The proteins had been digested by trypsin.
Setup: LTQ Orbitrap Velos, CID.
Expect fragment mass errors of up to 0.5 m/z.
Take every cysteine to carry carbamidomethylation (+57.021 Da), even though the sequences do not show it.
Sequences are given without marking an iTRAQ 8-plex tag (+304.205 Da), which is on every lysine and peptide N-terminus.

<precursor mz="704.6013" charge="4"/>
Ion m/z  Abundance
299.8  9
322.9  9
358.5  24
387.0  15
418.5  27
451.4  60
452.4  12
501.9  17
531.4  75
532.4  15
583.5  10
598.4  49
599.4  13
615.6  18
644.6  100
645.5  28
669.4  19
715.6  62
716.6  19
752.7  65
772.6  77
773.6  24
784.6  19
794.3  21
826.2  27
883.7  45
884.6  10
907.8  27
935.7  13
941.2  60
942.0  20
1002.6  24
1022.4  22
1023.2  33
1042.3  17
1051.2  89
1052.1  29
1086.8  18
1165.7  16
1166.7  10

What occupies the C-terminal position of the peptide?
Residue: lysine (K).

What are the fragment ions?
451.4 -> y1 | 598.4 -> y2 | 299.8 -> y2(2+) | 669.4 -> y3 | 784.6 -> y4 | 1002.6 -> y5 | 501.9 -> y5(2+) | 615.6 -> y7(2+) | 752.7 -> y9(2+) | 826.2 -> y10(2+) | 883.7 -> y11(2+) | 941.2 -> y12(2+) | 1022.4 -> y13(2+) | 1051.2 -> y14(2+) | 1086.8 -> y15(2+) | 418.5 -> b1 | 531.4 -> b2 | 644.6 -> b3 | 322.9 -> b3(2+) | 715.6 -> b4 | 358.5 -> b4(2+) | 772.6 -> b5 | 387.0 -> b5(2+) | 935.7 -> b6 | 1165.7 -> b8 | 583.5 -> b8(2+) | 794.3 -> b11(2+) | 907.8 -> b13(2+) | 452.4 -> y1+i | 532.4 -> b2+i | 599.4 -> y2+i | 645.5 -> b3+i | 716.6 -> b4+i | 773.6 -> b5+i | 1166.7 -> b8+i

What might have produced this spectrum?
LLLAGYDDFNCNIW[+31.9898]DAM[+15.9949]K, probability 90%

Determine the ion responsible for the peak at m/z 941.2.
At m/z 941.2: y12(2+), corresponding to the last 12 residues (DDFNCNIWDAMK), charge 2+.

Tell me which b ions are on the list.
b1, b2, b3, b4, b5, b6, b8, b11 and b13.

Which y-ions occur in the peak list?
y1, y2, y3, y4, y5, y7, y9, y10, y11, y12, y13, y14 and y15.